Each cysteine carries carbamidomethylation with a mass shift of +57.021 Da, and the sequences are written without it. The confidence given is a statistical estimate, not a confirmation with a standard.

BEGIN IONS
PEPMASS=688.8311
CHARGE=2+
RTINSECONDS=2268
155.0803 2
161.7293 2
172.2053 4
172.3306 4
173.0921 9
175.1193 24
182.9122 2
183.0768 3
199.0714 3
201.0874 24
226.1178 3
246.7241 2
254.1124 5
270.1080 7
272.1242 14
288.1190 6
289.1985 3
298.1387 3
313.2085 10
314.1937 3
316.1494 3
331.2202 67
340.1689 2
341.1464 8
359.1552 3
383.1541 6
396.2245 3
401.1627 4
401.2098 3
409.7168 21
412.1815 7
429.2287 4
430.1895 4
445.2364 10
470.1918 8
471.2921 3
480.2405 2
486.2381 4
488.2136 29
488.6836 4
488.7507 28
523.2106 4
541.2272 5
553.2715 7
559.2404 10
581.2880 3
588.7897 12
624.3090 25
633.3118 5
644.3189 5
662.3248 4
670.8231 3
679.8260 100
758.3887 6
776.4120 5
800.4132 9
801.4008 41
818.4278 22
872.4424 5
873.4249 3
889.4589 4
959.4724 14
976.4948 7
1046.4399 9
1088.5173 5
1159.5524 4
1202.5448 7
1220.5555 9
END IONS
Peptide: EAAESAPAFGDRR - 99%
Molecular formula: C57H89N19O21; Precursor error: -0.3 ppm; Explained intensity: 85%; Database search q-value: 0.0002; Species: Aquifex aeolicus; Neutral mass: 1375.648 Da; Order taken from the database: P7-D11
Assigned peaks: {"173.0921": "a2", "175.1193": "y1", "183.0768": "b2-18", "201.0874": "b2", "254.1124": "b3-18", "270.1080": "int AES-18", "272.1242": "b3", "288.1190": "int AES", "313.2085": "y2-18", "314.1937": "y2-17", "331.2202": "y2", "359.1552": "int AAES", "383.1541": "b4-18", "401.1627": "b4", "409.7168": "y7^2", "445.2364": "y8^2", "470.1918": "b5-18", "480.2405": "y9-17^2", "486.2381": "y4-17", "488.2136": "int PAFGD", "488.7507": "y9^2", "541.2272": "b6-18", "553.2715": "y10^2", "559.2404": "b6", "588.7897": "y11^2", "624.3090": "y12^2", "633.3118": "y5-17", "644.3189": "int PAFGDR", "679.8260": "parent-18^2", "800.4132": "y7-18", "801.4008": "y7-17", "818.4278": "y7", "872.4424": "y8-17", "889.4589": "y8", "959.4724": "y9-17", "976.4948": "y9", "1046.4399": "b11", "1088.5173": "y10-17", "1159.5524": "y11-17", "1202.5448": "b12"}

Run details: The origin of the sample is Aquifex aeolicus. The sample: strain: VF5; material: cells; medium: SME mineral medium with H2/CO2 and thiosulfate; time: late exponential phase; extract: soluble fraction. The proteins were cleaved with trypsin. Instrument: Q Exactive (fragmentation by HCD).